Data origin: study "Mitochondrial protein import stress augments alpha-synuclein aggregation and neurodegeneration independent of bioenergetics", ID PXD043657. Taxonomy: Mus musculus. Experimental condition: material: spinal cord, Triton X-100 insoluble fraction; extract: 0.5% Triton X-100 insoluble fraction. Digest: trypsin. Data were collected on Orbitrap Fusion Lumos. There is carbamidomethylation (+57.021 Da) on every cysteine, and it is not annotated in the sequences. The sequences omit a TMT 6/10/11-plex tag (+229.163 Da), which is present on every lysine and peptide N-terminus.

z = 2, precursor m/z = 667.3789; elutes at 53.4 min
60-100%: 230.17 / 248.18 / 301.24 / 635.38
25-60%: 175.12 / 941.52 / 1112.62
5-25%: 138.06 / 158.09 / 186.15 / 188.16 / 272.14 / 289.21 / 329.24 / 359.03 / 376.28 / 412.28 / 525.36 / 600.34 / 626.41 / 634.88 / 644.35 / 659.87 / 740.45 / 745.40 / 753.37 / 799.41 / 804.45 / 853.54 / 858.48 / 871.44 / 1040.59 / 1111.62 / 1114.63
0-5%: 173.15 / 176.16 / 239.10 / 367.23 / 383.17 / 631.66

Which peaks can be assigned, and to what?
[(230.17, "tag ion"), (635.38, "precursor-CH4SO++"), (301.24, "a1"), (175.12, "y1"), (941.52, "y8-CH4SO"), (740.45, "b5-CH4SO"), (329.24, "b1"), (644.35, "y5"), (158.09, "y1-NH3"), (412.28, "b2-CH4SO"), (525.36, "b3-CH4SO"), (745.40, "y6"), (858.48, "y7"), (272.14, "y2-NH3"), (804.45, "b5"), (626.41, "b4-CH4SO"), (853.54, "b6-CH4SO")]

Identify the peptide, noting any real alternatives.
1) VM(+15.99)LTNIQNR (high)

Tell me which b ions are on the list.
b1 and b5.

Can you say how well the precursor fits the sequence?
The calculated value is m/z 667.3766, and the resulting error is +3.4 ppm.

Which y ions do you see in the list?
y1, y5, y6 and y7.